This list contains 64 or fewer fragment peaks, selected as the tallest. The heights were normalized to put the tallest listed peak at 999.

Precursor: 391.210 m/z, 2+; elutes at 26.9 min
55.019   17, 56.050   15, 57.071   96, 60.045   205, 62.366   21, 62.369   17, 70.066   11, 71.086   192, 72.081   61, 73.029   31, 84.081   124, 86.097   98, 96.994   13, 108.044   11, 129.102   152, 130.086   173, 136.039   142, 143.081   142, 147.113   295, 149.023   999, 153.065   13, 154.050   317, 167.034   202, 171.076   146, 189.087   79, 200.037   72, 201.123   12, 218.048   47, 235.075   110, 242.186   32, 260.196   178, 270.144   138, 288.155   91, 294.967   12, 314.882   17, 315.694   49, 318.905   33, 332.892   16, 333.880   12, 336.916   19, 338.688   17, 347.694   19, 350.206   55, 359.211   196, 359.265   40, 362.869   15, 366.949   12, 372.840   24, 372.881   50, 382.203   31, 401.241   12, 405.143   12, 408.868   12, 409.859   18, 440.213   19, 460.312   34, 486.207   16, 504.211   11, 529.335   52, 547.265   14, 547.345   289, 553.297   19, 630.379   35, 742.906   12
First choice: SM[+15.9949]STVIK
Certainty: 50%
Next best: SM[+15.9949]STVLK - 50%
These differ only by I and L, which have the same mass.
Neutral mass: 780.405 Da
Annotated peaks, taking the likeliest candidate: y1 = 147.11, y2 = 260.20, y3 = 359.27, y4 = 460.31, y5 = 547.35, y6^2 = 347.69, b2 = 235.08, y1-H2O = 129.10, y1-NH3 = 130.09, y2-H2O = 242.19, y5-H2O = 529.34, y6-CH4SO = 630.38, y6-CH4SO^2 = 315.69, y6-H2O^2 = 338.69, b2-CH4SO = 171.08, b4-H2O = 405.14, b5-H2O = 504.21, a1 = 60.05, prec-CH4SO^2 = 359.21, prec-H2O^2 = 382.20, internal STV-H2O = 270.14, internal STV = 288.16, internal STVI = 401.24, immonium V = 72.08, immonium K-NH3 = 84.08, immonium L/I = 86.10

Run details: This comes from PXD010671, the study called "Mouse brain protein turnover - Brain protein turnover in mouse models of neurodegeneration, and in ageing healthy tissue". Sample source (organism): Mus musculus. Sample details: medium: heavy lysine (13C6-lysine) diet. Digested with trypsin. The instrument in this experiment was Q Exactive; ions were fragmented by HCD.